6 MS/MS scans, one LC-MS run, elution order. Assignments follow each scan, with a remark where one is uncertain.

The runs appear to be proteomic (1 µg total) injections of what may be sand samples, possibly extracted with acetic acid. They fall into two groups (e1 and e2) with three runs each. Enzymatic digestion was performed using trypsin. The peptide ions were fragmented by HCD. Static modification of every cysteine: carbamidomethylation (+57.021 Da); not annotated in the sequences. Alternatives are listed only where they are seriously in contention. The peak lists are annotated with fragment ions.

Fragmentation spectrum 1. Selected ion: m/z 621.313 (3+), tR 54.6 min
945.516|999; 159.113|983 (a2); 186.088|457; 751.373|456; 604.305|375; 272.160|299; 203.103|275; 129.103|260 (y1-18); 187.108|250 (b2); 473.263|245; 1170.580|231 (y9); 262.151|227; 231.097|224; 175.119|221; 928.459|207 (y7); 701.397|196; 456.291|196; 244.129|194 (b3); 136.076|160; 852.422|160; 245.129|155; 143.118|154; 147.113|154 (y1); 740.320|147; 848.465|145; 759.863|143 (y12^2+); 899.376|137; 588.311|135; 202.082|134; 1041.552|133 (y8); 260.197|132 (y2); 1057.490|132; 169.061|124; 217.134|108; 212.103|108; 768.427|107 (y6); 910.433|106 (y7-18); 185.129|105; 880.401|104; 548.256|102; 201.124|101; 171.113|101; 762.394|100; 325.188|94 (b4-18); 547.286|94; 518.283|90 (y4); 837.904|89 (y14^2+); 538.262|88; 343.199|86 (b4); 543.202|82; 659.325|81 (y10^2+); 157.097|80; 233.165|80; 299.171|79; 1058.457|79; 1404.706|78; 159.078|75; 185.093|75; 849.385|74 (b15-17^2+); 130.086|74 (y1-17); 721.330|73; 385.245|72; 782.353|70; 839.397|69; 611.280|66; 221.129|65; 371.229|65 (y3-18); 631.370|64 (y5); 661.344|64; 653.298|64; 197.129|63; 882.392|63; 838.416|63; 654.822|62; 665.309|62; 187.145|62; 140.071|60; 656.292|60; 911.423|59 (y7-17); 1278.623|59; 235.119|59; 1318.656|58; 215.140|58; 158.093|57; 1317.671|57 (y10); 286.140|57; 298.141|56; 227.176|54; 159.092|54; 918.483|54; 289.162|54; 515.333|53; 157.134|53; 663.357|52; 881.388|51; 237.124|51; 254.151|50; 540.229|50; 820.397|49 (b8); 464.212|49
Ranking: {"SVGVSNFEICHLEELK picked at isotope +1": "almost certain"}

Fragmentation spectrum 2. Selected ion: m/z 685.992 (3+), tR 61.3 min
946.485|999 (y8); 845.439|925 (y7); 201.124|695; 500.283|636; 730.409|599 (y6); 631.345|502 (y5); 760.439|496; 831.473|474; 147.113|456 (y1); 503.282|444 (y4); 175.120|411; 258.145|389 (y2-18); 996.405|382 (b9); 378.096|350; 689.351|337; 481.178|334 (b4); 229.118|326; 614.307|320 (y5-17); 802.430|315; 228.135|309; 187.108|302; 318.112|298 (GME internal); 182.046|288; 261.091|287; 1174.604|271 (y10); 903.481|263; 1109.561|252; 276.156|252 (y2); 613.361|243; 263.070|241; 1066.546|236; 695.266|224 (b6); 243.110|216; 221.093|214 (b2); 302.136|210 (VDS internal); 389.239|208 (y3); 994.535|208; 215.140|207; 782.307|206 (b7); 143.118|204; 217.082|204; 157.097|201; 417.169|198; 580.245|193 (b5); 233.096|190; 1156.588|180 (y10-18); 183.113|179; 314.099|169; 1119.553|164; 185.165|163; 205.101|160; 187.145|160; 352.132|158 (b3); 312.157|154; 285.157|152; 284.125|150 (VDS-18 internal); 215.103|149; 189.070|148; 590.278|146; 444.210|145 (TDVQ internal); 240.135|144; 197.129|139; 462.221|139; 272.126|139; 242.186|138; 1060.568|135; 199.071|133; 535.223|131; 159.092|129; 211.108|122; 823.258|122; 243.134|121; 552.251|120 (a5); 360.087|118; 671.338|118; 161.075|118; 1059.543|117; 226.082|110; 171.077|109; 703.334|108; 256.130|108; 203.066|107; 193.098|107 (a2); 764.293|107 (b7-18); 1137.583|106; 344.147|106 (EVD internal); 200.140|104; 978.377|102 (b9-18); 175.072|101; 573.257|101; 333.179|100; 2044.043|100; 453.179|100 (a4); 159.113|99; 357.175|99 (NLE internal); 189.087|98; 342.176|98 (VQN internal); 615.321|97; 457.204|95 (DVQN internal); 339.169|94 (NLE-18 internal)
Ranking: {"YGMEVDSVDLTDVQNLEK picked at isotope +1": "almost certain"}

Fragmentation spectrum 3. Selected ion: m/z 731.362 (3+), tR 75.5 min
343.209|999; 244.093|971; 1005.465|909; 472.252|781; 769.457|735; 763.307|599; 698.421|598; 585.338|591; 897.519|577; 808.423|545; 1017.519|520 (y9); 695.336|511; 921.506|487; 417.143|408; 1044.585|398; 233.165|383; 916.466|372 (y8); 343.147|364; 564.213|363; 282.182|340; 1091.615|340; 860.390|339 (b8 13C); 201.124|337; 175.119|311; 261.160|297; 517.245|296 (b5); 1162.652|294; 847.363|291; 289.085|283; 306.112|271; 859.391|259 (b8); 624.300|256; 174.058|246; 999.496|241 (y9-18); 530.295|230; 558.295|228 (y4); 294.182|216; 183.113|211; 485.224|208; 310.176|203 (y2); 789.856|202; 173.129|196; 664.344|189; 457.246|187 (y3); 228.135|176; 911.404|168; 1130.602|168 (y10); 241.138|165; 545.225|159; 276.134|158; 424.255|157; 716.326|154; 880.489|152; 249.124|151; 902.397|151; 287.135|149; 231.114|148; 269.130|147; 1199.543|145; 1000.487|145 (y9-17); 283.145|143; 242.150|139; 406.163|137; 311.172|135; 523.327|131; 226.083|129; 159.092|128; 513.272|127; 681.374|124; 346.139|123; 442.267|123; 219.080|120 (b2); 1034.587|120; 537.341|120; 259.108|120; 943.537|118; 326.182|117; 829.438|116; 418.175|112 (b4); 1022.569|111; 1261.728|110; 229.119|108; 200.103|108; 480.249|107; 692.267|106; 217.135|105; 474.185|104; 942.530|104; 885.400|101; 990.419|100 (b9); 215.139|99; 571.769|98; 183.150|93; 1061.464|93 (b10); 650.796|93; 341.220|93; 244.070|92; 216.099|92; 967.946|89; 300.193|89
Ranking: {"MSAQVPMNMAITGGMLTFYK picked at isotope +1": "highly likely"}

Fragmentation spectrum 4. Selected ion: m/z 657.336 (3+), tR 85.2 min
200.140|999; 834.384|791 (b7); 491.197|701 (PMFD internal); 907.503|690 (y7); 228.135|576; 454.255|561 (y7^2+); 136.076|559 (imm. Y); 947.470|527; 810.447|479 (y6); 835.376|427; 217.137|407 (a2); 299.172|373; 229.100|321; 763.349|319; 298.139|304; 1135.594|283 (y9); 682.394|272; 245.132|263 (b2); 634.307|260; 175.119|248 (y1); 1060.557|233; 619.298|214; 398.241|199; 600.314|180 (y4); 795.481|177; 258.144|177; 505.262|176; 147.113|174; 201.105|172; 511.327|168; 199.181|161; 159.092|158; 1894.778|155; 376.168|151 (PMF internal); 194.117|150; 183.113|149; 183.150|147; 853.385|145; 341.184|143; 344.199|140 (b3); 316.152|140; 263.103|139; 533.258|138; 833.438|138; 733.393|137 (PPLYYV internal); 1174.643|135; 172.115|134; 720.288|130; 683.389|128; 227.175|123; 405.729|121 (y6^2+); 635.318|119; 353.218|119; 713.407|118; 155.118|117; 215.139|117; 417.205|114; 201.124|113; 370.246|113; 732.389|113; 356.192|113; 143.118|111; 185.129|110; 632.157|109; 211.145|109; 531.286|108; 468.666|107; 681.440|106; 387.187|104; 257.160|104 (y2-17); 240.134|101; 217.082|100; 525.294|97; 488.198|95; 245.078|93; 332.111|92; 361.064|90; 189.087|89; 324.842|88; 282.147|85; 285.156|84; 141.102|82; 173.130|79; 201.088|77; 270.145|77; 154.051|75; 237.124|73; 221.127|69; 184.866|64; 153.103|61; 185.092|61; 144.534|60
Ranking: {"MIVPMFDPMPPLYYVR picked at isotope +1": "almost certain"}

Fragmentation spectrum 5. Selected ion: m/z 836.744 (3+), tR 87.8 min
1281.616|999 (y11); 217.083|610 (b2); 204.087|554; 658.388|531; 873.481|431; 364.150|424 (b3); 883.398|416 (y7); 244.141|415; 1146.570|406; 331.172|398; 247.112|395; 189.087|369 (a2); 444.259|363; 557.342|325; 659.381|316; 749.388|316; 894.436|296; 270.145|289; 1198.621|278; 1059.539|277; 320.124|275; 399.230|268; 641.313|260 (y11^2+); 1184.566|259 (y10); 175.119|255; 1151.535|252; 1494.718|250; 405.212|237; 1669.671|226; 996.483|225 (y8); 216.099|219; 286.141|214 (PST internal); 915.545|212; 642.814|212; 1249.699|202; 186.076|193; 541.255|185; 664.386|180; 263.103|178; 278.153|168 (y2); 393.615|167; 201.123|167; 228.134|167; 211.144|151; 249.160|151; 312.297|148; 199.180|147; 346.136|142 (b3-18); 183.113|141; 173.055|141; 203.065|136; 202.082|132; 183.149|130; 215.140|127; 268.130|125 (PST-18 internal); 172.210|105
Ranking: {"SEFLSSLFSNLPSTLNAQEYMK picked at isotope +2": "about even", "SEFLSSLFSN[Deamidated]LPSTLNAQEYMK picked at isotope +1": "about even"}

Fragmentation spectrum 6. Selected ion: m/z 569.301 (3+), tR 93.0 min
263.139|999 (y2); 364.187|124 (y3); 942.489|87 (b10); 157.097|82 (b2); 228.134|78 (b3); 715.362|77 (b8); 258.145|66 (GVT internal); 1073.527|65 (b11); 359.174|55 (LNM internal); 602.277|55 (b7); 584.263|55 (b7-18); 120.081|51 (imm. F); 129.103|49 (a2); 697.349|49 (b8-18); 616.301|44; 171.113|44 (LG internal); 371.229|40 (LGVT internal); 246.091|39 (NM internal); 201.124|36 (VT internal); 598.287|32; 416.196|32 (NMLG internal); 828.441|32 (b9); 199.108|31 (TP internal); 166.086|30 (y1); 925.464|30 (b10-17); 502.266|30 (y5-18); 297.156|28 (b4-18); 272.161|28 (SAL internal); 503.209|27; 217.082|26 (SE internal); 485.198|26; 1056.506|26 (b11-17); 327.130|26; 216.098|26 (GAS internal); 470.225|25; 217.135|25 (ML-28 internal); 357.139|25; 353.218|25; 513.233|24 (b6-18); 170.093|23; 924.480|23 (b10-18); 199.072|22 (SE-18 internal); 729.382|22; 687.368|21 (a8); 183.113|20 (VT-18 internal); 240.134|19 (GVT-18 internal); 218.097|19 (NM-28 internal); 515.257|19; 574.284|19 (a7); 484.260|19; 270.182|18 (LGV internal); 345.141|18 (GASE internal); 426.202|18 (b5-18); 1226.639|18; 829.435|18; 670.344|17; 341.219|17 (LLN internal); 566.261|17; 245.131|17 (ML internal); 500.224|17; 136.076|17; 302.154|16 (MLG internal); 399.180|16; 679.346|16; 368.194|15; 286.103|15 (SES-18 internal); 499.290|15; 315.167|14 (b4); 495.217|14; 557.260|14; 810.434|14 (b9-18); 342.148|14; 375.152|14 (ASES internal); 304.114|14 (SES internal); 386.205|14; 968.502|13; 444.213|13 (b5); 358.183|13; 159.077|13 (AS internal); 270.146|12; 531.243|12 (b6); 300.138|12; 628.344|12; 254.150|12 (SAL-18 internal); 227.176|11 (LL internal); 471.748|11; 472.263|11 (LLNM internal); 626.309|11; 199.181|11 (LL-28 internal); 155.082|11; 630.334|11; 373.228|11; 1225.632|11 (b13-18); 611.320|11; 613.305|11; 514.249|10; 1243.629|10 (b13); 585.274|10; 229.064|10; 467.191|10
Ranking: {"VGASESALLNMLGVTPF": "almost certain"}